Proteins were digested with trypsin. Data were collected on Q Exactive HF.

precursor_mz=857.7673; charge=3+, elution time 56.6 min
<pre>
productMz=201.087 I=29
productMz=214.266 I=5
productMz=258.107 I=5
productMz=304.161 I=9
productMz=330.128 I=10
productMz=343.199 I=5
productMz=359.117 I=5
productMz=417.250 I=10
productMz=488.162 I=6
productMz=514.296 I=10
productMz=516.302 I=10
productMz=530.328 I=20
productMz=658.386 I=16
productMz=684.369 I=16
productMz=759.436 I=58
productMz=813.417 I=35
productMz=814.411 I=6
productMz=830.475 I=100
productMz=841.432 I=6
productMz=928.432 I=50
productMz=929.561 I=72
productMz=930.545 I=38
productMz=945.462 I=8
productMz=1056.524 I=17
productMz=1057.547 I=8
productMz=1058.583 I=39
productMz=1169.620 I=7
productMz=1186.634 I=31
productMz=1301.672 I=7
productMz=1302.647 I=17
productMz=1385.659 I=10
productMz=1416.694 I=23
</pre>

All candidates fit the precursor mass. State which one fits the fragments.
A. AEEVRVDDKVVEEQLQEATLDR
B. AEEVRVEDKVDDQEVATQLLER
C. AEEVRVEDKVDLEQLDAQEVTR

Candidate B, AEEVRVEDKVDDQEVATQLLER.

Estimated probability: 99%
Assigned peaks:
830.475	y7
759.436	y6
928.432	b8
1058.583	y9
813.417	b7
1186.634	y10
201.087	b2
1416.694	y12
530.328	y4
1056.524	b9
684.369	b6
658.386	y5
1385.659	b12
330.128	b3
417.250	y3
304.161	y2
1169.620	y10-NH3
1301.672	y11
488.162	int. DDQE
359.117	int. DDQ
258.107	int. QE
343.199	int. DKV